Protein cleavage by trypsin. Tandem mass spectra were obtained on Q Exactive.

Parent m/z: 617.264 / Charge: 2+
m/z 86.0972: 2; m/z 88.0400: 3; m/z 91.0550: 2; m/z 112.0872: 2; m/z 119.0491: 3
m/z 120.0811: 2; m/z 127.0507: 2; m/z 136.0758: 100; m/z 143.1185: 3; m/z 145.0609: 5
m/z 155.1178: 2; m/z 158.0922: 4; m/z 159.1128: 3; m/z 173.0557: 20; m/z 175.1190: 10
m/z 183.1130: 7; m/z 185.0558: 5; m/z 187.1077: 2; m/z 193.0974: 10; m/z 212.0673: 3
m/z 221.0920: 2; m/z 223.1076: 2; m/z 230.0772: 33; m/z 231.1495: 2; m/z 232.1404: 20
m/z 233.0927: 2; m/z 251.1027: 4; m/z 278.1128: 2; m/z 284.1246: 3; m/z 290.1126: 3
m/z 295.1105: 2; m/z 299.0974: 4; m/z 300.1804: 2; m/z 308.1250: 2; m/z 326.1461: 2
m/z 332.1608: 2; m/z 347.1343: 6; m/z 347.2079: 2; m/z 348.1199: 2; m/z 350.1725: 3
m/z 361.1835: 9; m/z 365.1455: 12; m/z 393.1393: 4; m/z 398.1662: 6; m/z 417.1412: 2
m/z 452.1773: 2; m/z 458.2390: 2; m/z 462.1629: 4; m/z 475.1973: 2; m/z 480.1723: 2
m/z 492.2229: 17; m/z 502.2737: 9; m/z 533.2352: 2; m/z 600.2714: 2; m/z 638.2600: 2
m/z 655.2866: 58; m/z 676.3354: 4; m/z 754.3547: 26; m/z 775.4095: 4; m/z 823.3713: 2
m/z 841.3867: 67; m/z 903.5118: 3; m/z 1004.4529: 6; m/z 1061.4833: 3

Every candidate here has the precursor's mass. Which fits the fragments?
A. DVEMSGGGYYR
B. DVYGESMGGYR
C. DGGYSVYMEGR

Best fit: C

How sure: 0.99
Explained peaks:
88.0400 a1
112.0872 Imm-R-NH3
136.0758 Imm-Y
145.0609 a2
158.0922 y1-NH3
159.1128 internal-SV-CO
173.0557 b2
175.1190 y1
187.1077 internal-SV
193.0974 internal-GY-CO
212.0673 b3-H2O
221.0920 internal-GY
223.1076 internal-YS-CO
230.0772 b3
232.1404 y2
233.0927 internal-YS-H2O
251.1027 internal-YS
278.1128 internal-GGY
290.1126 internal-GYS-H2O
295.1105 internal-YM
308.1250 internal-GYS
332.1608 internal-YSV-H2O
350.1725 internal-YSV
361.1835 y3
365.1455 a4
393.1393 b4
452.1773 a5
462.1629 b5-H2O
475.1973 y4-NH3
480.1723 b5
492.2229 y4
638.2600 y5-NH3
655.2866 y5
754.3547 y6
823.3713 y7-H2O
841.3867 y7
1004.4529 y8